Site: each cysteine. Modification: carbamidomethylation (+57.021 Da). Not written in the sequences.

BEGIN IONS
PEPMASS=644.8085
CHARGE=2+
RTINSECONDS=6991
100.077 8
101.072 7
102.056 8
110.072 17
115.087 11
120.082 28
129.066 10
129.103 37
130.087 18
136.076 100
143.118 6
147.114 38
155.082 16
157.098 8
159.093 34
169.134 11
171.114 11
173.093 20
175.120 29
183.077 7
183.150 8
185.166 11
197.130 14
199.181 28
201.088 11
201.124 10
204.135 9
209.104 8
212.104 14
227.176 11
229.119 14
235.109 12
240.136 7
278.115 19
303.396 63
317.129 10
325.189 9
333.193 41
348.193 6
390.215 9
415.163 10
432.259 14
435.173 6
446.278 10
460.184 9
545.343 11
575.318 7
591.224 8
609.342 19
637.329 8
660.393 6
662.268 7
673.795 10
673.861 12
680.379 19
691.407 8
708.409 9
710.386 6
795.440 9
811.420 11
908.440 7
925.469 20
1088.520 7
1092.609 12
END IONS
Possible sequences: {"EAYNMAYLWK": 0.99}
Mods: none; Calculated mass: 1287.5958 Da; Precursor mass error: +5.2 ppm; Share of listed intensity explained: 49%; Cleavages seen: 8 of 9; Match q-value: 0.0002
Peak annotations:
102.056 a1
129.103 y1-H2O
130.087 y1-NH3
136.076 imm. Y
147.114 y1
159.093 imm. W
173.093 a2
183.077 b2-H2O
201.088 b2
235.109 int(AY)
278.115 int(YN)
317.129 int(NMA)
333.193 y2
348.193 int(AYL)
446.278 y3
460.184 b4-H2O
591.224 b5-H2O
609.342 y4
662.268 b6-H2O
680.379 y5
811.420 y6
908.440 y7-NH3
925.469 y7
1088.520 y8

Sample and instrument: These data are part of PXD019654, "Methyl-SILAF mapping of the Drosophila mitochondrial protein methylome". In terms of species, the sample is from Drosophila melanogaster. The enzyme used for digestion was trypsin. How were the ions fragmented? By HCD.